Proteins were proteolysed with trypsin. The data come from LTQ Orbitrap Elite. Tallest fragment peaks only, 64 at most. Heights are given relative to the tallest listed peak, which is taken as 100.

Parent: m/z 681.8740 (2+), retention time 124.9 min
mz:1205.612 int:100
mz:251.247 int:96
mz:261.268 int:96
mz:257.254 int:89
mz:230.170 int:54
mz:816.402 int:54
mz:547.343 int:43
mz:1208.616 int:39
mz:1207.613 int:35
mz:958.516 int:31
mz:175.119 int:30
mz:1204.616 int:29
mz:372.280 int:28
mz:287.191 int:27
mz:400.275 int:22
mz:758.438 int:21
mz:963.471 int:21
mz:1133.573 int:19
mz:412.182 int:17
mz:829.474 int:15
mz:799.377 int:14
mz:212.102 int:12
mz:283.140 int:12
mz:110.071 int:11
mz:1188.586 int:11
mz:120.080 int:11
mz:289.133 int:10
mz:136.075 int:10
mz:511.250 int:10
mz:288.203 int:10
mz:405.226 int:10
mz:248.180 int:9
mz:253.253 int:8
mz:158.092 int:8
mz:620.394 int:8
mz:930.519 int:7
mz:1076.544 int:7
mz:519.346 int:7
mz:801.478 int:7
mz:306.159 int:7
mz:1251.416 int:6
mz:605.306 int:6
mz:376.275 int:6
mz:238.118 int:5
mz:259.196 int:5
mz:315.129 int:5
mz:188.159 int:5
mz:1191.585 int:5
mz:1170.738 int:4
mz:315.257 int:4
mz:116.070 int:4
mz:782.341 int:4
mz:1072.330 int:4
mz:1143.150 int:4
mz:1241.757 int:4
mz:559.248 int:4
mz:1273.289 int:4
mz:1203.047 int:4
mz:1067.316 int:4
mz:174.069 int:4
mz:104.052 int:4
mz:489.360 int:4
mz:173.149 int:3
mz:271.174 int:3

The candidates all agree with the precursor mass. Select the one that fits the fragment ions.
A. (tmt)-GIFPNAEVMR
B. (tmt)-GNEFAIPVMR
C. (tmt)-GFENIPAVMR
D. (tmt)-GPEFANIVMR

(A)
For the b and y ions, the match counts are 13 for A, 6 for B, 6 for C and 6 for D.

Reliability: firm
Ion assignments: {"y1": 175.119, "y2": 306.159, "y3": 405.226, "y5": 605.306, "y7": 816.402, "y8": 963.471, "y9": 1076.544, "b1": 287.191, "b2": 400.275, "b3": 547.343, "b5": 758.438, "b6": 829.474, "b7": 958.516, "y1-NH3": 158.092, "y2-NH3": 289.133, "y7-NH3": 799.377, "a1": 259.196, "a2": 372.280, "a3": 519.346, "a6": 801.478, "a7": 930.519, "internal PNA": 283.140, "internal NAE": 315.129, "internal PNAE": 412.182, "internal PNAEV": 511.250, "immonium M": 104.052, "immonium F": 120.080, "whole tag": 230.170}